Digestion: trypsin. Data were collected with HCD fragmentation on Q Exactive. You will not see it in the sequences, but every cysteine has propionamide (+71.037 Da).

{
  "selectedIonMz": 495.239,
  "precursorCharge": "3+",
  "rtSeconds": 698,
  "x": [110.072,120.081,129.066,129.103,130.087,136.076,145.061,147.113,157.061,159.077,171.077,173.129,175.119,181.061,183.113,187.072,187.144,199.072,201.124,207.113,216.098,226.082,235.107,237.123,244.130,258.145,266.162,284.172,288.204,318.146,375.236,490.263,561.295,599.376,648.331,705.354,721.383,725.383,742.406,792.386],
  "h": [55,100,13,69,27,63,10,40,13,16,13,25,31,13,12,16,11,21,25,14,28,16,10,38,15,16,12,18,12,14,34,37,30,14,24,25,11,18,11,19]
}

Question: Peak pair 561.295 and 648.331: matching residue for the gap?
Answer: The observed gap, 87.036, agrees with the residue mass of serine (S), 87.032.

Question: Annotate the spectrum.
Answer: 175.119 -> y1, 375.236 -> y3, 490.263 -> y4, 561.295 -> y5, 648.331 -> y6, 705.354 -> y7, 792.386 -> y8, 235.107 -> b2, 237.123 -> y4-NH3^2, 318.146 -> b3-H2O, 207.113 -> a2, 216.098 -> int(GSA), 120.081 -> imm(F)

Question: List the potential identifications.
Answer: FSTVAGESGSADTVR [firm]

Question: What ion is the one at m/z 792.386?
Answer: At m/z 792.386 the ion is y8, which denotes the last 8 residues (SGSADTVR), charge 1+.

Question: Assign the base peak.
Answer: m/z 120.081 is due to imm(F), that is, the immonium ion of phenylalanine.